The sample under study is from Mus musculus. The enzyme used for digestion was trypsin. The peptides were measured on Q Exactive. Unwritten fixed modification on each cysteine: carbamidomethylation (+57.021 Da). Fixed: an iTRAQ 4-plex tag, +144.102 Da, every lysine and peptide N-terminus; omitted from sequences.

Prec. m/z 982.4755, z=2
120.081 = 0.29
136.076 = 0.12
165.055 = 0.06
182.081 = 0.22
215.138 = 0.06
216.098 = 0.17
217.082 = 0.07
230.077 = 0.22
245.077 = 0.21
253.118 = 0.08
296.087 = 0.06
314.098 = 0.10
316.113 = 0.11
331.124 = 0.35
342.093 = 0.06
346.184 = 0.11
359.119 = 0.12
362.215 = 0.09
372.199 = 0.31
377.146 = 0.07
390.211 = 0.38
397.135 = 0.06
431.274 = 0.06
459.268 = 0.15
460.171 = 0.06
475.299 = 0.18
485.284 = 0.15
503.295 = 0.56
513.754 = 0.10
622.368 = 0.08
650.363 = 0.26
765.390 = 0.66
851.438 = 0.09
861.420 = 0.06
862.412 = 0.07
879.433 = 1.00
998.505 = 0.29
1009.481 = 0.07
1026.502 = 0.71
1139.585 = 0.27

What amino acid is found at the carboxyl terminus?
Residue: tyrosine (Y).

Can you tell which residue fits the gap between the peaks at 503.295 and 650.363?
A difference of 147.068 is observed; it matches phenylalanine (F), residue mass 147.068.

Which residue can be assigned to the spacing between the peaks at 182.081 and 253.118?
For a gap of 71.037, the match is alanine (A), with residue mass 71.037.

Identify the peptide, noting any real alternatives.
SGTIFDNFLITNDEAY (prob. 99%)

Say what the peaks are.
b7+ at 879.433 | b8+ at 1026.502 | b6+ at 765.390 | b4+ at 503.295 | b3+ at 390.211 | internal TND at 331.124 | b3-H2O+ at 372.199 | F immonium at 120.081 | a8+ at 998.505 | b9+ at 1139.585 | b5+ at 650.363 | y1+ at 182.081 | internal DN at 230.077 | internal DE at 245.077 | a4+ at 475.299 | internal TN at 216.098 | b4-H2O+ at 485.284 | Y immonium at 136.076 | internal NDE at 359.119 | internal DEA at 316.113 | a3+ at 362.215 | a7+ at 851.438 | y2+ at 253.118 | a5+ at 622.368 | b7-NH3+ at 862.412 | internal DE-CO at 217.082 | internal FDN at 377.146 | b8-NH3+ at 1009.481 | b7-H2O+ at 861.420 | internal TI at 215.138 | internal TNDE at 460.171

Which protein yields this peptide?
Calreticulin (Calr, P14211), residues 323 to 338.